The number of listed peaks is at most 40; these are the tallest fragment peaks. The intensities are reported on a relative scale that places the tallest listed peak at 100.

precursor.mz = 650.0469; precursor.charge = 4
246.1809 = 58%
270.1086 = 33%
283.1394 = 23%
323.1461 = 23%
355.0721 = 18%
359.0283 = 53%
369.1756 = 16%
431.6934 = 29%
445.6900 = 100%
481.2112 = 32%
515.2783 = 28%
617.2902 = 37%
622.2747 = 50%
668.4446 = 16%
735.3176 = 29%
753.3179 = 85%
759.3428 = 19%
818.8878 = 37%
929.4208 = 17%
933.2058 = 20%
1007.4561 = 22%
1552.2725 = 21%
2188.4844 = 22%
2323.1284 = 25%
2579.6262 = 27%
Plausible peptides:
1. [Carbamidomethyl]-HQEETAHAPGQPLHC[Carbamidomethyl]STGSPGDVK - very weak, 20%
2. H[Carbamidomethyl]QEETAHAPGQPLHC[Carbamidomethyl]STGSPGDVK - very weak, 15%
Too few site-determining ions to place the modification firmly.
Ions assigned (first sequence):
- 246.18: y2
- 515.28: y5
- 1007.46: y10
- 818.89: y16++
- 323.15: b2
- 753.32: b6
- 445.69: b7++
- 481.21: b8++
- 622.27: b11++
- 735.32: b6-H2O
- 270.11: internal PGD
- 283.14: internal PGQ
- 369.18: internal PGDV

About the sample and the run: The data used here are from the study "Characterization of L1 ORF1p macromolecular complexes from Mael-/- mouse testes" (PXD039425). organism=Mus musculus. The sample: strain: C57BL/6; material: testis extract; genotype: Mael knockout; time: 3 months of age; treatment: anti-ORF1p immunoprecipitation; extract: 300 mM KCl wash; rnase treatment: none. Enzyme used for proteolysis: trypsin. Instrument: Q Exactive, HCD.